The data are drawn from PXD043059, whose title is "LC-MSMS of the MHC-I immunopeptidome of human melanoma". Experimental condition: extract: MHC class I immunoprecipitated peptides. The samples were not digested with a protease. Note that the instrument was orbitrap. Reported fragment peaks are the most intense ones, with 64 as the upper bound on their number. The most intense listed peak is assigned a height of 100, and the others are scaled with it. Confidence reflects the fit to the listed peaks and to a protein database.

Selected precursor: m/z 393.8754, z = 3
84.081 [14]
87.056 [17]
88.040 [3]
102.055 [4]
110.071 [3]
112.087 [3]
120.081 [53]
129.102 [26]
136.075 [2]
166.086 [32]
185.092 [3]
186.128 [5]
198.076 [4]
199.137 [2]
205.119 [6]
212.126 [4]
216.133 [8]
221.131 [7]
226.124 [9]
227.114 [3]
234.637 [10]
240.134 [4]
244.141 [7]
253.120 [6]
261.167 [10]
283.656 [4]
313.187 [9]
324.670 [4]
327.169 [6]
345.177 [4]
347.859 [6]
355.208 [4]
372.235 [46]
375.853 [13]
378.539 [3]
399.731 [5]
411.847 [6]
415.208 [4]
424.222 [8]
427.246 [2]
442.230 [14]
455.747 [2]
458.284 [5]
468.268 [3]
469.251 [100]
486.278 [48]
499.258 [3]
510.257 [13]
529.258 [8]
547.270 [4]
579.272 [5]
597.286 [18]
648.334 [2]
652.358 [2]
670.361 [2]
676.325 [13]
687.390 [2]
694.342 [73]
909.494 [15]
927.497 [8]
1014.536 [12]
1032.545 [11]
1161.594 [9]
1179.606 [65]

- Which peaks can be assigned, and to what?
  y1 at 166.086 | y2 at 253.120 | y4 at 510.257 | y5 at 597.286 | y6 at 694.342 | b2 at 244.141 | b3 at 372.235 | b4 at 486.278 | b6 at 670.361 | b7++ at 399.731 | b8 at 927.497 | b9 at 1014.536 | y5-H2O at 579.272 | y6-H2O at 676.325 | b2-NH3 at 227.114 | b3-NH3 at 355.208 | b4-H2O at 468.268 | b4-NH3 at 469.251 | b4-H2O++ at 234.637 | b5-NH3++ at 283.656 | b6-H2O at 652.358 | b6-NH3++ at 327.169 | b8-H2O at 909.494 | b8-NH3++ at 455.747 | b9-NH3++ at 499.258 | a4 at 458.284 | precursor at 1179.606 | int PS at 185.092 | int SK at 216.133 | int PSK at 313.187 | int SKE at 345.177 | int PSKE at 442.230 | int PSKES at 529.258 | imm. K-NH3 at 84.081 | imm. N at 87.056 | imm. E at 102.055 | imm. R-NH3 at 112.087 | imm. F at 120.081

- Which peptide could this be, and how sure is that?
  1. RSKNPSKESF	very high, 99%

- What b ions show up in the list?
  b2, b3, b4, b6, b7, b8 and b9.

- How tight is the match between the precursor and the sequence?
  By calculation the m/z is 393.8754, which means an error of 0.0 ppm.

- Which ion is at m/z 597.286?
  m/z 597.286 is y5: the last 5 residues (SKESF), charge 1+.